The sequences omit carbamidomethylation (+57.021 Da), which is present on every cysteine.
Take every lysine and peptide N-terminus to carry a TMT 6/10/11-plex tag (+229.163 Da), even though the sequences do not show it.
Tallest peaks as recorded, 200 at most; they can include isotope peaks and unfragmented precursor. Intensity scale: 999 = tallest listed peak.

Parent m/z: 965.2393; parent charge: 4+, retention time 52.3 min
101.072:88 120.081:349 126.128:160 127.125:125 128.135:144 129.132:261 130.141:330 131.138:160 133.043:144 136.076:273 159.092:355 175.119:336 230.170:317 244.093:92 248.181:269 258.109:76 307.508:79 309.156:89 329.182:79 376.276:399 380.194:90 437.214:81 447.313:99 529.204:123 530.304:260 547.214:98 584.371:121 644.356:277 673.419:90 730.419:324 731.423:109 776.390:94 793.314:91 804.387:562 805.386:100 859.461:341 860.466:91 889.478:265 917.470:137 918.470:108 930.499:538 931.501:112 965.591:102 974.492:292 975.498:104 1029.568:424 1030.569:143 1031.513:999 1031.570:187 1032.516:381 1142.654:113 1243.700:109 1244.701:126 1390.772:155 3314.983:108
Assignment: QQSACIGGPPNACLDQLQNWFTIVAESLQQVR
Reliability: high, 90%
Formula: C164[13C]4H266N47[15N]O52S2; Precursor mass error: +2.3 ppm; Matched intensity: 81%; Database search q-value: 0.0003; Protein match: Signal transducer and activator of transcription 1-alpha/beta (STAT1, P42224); Location: 243-274; Taxon: Homo sapiens; Neutral mass: 3856.928 Da; Stretches of unproven order: Q1-A4, P9-W20, S27-L28, Q29-V31
Marked peaks:
  175.119 y1 +R
  530.304 y4 +QQV
  730.419 y6 +SL
  859.461 y7 +E
  930.499 y8 +A
  1029.568 y9 +V
  1142.654 y10 +I
  1243.700 y11 +T
  1390.772 y12 +F
  644.356 b4
  804.387 b5 +C
  917.470 b6 +I
  974.492 b7 +G
  1031.513 b8 +G
  776.390 a5
  889.478 a6
  244.093 internal-DQ
  309.156 internal-PPN
  329.182 internal-SLQ
  380.194 internal-PPNA
  101.072 imm(Q)
  120.081 imm(F)
  133.043 imm(C(cam))
  159.092 imm(W)
  230.170 intact tag
  126.128 reporter ion
  127.125 reporter ion
  128.135 reporter ion
  129.132 reporter ion
  130.141 reporter ion
  131.138 reporter ion
  731.423 y6 iso1
  805.386 b5 iso1
  860.466 y7 iso1
  918.470 b6 iso1
  931.501 y8 iso1
  975.498 b7 iso1
  1030.569 y9 iso1
  1032.516 b8 iso1
  1244.701 y11 iso1

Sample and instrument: The biological material was derived from Homo sapiens. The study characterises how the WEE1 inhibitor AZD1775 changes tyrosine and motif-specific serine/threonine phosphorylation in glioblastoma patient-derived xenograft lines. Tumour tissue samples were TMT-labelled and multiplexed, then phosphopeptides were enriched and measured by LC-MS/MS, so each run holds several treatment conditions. enzyme=trypsin. Method used for fragmentation: HCD.